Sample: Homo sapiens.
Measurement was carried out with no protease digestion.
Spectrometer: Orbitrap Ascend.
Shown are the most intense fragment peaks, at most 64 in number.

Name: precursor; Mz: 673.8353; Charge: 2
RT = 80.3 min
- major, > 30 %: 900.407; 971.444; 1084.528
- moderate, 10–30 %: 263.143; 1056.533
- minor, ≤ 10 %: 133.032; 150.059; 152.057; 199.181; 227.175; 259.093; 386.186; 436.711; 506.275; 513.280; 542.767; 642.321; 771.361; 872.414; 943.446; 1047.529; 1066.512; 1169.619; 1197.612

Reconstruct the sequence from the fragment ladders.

Precursor m/z 673.8353, charge 2+, neutral mass 1345.656 Da.

Stepping through the b ions from the N-terminus, beginning from a proton (1.007):
b 513.280: +512.273 = an unread stretch
b 642.321: +129.041 = E
b 771.361: +129.040 = E
b 900.407: +129.046 = E
b 971.444: +71.037 = A
b 1084.528: +113.084 = L/I
b 1197.612: +113.084 = L/I
Remaining mass between the last b ion and MH+ - H2O: 131.04 = M

So far the sequence reads [gap 512.273]EEEALLM, with masses in place of the unread parts. Leu and Ile weigh the same, so both are written L.

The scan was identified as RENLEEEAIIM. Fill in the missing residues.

RENL accounts for the 512.273 gap (calc. 512.271).
Whole peptide: calculated 1345.655 Da, measured 1345.656.

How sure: confident
Assignments:
150.059 → y1+
199.181 → internal II-CO
227.175 → internal II
259.093 → internal EE
263.143 → y2+
386.186 → b6++
513.280 → b4+
542.767 → b9++
642.321 → b5+
771.361 → b6+
872.414 → a7+
900.407 → b7+
943.446 → a8+
971.444 → b8+
1056.533 → a9+
1066.512 → b9-H2O+
1084.528 → b9+
1169.619 → a10+
1197.612 → b10+